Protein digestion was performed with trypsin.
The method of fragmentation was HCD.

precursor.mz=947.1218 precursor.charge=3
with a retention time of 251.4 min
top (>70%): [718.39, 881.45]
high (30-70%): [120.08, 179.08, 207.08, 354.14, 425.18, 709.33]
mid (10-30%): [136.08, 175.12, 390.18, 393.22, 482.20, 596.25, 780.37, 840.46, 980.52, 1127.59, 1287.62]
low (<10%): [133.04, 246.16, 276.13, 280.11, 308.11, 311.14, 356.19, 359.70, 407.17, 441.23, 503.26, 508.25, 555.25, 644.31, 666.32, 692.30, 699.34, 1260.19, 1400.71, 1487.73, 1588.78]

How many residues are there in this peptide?
It has 27 residues.

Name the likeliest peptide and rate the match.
{"[Carbamyl]-YFAGNLASGGAAGATSLC[Carbamidomethyl]FVYPLDFAR": "99%"}

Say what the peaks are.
[(120.08, "F immonium"), (133.04, "C(cam) immonium"), (136.08, "Y immonium"), (175.12, "y1"), (179.08, "a1"), (207.08, "b1"), (246.16, "y2"), (276.13, "internal-FAG"), (280.11, "internal-C[Carbamidomethyl]F-CO"), (308.11, "internal-C[Carbamidomethyl]F"), (354.14, "b2"), (356.19, "internal-AGNL"), (359.70, "y6(2+)"), (390.18, "internal-FAGN"), (393.22, "y3"), (407.17, "b3-H2O"), (425.18, "b3"), (441.23, "y7(2+)"), (482.20, "b4"), (508.25, "y4"), (596.25, "b5"), (644.31, "y10(2+)"), (692.30, "b6-NH3"), (709.33, "b6"), (718.39, "y6"), (780.37, "b7"), (881.45, "y7"), (980.52, "y8"), (1127.59, "y9"), (1287.62, "y10"), (1400.71, "y11"), (1487.73, "y12"), (1588.78, "y13")]

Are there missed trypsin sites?
No, none.

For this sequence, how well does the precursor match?
The mass error is 0.0 ppm, as the calculated m/z is 947.1218.

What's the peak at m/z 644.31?
You are looking at y10(2+) at m/z 644.31, which corresponds to the last 10 residues (CFVYPLDFAR), charge 2+.

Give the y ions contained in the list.
y1, y2, y3, y4, y6, y7, y8, y9, y10, y11, y12 and y13.